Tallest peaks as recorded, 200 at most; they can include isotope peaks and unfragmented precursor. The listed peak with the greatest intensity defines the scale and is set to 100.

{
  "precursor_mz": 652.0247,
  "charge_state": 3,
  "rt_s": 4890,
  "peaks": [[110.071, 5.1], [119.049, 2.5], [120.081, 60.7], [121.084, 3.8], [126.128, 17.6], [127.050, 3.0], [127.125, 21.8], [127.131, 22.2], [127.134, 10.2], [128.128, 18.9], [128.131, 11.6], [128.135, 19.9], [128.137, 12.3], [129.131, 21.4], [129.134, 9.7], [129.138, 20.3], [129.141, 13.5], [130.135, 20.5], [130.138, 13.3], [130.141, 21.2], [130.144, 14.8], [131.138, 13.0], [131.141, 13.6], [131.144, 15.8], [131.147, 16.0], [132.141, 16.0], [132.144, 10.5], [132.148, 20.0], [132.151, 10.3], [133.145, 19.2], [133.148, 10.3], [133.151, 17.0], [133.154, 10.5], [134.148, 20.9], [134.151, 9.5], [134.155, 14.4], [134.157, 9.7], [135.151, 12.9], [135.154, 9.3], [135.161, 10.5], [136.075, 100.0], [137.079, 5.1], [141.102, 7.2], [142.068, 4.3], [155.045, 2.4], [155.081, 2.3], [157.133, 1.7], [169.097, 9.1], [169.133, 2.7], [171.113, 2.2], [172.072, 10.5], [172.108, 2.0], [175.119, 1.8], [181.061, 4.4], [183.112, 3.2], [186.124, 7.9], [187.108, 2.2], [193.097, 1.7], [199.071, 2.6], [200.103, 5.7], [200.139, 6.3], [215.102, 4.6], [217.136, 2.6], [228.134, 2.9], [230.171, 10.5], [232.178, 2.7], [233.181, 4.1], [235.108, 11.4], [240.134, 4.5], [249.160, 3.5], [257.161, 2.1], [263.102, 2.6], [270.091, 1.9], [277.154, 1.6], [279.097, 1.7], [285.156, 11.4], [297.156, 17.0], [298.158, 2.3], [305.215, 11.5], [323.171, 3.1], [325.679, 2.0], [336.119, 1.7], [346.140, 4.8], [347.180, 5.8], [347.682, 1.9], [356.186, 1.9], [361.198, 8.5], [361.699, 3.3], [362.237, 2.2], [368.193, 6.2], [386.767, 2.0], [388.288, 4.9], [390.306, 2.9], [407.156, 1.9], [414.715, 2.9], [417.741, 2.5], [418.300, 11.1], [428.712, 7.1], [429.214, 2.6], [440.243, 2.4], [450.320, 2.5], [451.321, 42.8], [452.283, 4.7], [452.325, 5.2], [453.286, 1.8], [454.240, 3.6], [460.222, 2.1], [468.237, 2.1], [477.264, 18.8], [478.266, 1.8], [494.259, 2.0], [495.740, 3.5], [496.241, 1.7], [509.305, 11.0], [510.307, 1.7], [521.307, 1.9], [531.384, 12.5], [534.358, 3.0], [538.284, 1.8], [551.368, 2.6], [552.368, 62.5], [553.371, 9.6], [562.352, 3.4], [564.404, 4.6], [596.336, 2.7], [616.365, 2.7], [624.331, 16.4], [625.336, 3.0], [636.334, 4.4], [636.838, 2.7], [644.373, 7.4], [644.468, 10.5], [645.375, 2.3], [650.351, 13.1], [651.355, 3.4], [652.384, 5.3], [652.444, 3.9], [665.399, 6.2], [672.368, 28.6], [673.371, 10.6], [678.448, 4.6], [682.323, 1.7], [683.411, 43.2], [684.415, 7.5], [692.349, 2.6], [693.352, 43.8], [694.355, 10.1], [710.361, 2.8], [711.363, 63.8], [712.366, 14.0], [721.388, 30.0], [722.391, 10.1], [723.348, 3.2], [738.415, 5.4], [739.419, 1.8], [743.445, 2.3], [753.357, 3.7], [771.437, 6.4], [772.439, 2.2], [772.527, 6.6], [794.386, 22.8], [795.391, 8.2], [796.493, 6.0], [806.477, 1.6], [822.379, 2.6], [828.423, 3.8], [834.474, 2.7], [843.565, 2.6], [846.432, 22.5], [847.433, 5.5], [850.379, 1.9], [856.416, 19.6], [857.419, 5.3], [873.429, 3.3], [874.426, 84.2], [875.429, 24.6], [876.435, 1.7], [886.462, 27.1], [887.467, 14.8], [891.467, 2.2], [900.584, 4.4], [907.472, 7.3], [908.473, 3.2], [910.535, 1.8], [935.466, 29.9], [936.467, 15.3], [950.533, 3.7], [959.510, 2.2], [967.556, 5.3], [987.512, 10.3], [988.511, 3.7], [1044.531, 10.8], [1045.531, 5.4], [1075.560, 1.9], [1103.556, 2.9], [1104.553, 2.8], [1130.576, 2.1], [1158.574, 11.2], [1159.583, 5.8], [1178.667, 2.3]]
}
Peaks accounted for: imm F 120.08, imm F 13C 121.08, reporter ion 126.13, reporter ion 127.13, reporter ion 127.13, reporter ion 127.13, reporter ion 128.13, reporter ion 128.13, reporter ion 128.14, reporter ion 128.14, reporter ion 129.13, reporter ion 129.13, reporter ion 129.14, reporter ion 129.14, reporter ion 130.14, reporter ion 130.14, reporter ion 130.14, reporter ion 130.14, reporter ion 131.14, reporter ion 131.14, reporter ion 131.14, reporter ion 131.15, reporter ion 132.14, reporter ion 132.14, reporter ion 132.15, reporter ion 132.15, reporter ion 133.15, reporter ion 133.15, reporter ion 133.15, reporter ion 133.15, reporter ion 134.15, reporter ion 134.15, reporter ion 134.16, reporter ion 134.16, reporter ion 135.15, reporter ion 135.15, reporter ion 135.16, imm Y 136.08, imm Y 13C 137.08, internal IG 171.11, internal GN 172.07, internal NL-CO 200.14, internal NL 228.13, internal FS 235.11, internal YI-CO 249.16, internal DF 263.10, internal YI 277.15, internal IGN 285.16, tag ion 305.22, b1 362.24, y1 451.32, y1 13C 452.33, internal NLMT 460.22, b2 477.26, b2 13C 478.27, y2-H2O 534.36, y2 552.37, y2 13C 553.37, a3 596.34, b3 624.33, b3 13C 625.34, y3-H2O 665.40, y3 683.41, y3 13C 684.42, b4-H2O 693.35, b4-H2O 13C 694.36, b4 711.36, b4 13C 712.37, y4 796.49, a5 846.43, a5 13C 847.43, b5-H2O 856.42, b5-H2O 13C 857.42, b5 874.43, b5 13C 875.43, b5 13C2 876.44, y5 910.54, y6-NH3 950.53, a6 959.51, y6 967.56, b6 987.51, b6 13C 988.51, b7 1044.53, b7 13C 1045.53, a8 1130.58, b8 1158.57, b8 13C 1159.58
Putative peptide: [TMTpro]-GDFSYIGNLMTK[TMTpro]
Certainty: very high, 99%
Chemical formula: C76[13C]14H142N16[15N]4O25S; Error: -0.2 ppm; Share of listed intensity explained: 69%; Cleavages seen: 11 of 11; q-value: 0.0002; Protein: Condensin complex subunit 3 (NCAPG, Q9BPX3); Organism: Homo sapiens; Residues whose order the peaks leave open: none
Another precursor seems to contribute: [TMTpro]-LLIQAGYDVNIK[TMTpro], charge 3, m/z 652.40; its peaks: b2 531.38, y2 564.40, b3 644.47, y3 678.45, b4 772.53, b5 843.57, b6 900.58, b8 1178.67

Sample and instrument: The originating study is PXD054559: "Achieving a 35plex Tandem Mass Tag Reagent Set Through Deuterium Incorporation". Organism(s): Homo sapiens. Experimental condition: material: cells. Proteins were proteolysed with trypsin. Fragmentation by HCD.